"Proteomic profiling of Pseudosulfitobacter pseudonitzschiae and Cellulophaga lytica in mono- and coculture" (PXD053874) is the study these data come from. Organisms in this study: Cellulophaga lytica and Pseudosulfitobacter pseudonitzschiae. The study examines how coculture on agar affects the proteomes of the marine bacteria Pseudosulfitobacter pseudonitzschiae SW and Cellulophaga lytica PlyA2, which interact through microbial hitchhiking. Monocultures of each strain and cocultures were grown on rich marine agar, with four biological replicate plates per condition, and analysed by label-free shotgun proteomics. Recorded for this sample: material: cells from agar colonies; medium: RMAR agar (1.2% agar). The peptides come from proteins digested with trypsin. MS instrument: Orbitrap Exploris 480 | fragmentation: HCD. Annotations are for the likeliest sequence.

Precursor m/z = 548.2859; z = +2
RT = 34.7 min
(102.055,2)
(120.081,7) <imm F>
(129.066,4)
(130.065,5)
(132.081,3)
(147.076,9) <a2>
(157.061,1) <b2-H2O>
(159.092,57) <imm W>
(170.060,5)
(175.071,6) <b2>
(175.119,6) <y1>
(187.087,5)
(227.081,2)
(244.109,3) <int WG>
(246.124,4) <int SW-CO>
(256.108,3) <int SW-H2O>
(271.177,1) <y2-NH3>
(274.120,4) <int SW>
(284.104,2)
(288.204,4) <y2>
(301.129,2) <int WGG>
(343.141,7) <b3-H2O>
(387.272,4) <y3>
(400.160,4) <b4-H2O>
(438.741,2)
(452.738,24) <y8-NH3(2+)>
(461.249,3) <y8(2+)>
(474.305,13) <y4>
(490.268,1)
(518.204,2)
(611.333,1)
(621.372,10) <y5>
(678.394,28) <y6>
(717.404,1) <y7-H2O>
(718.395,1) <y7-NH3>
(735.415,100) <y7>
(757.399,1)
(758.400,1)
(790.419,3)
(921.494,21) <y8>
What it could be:
- SSWGGFSVLR [secure]
PTMs: none | Explained intensity: 89% | Backbone bonds with an ion: 8 of 9 | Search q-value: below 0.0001 | Source protein: Endothelin-converting enzyme 1 (Celly_1578, F0RA58) | Position in protein: 79-88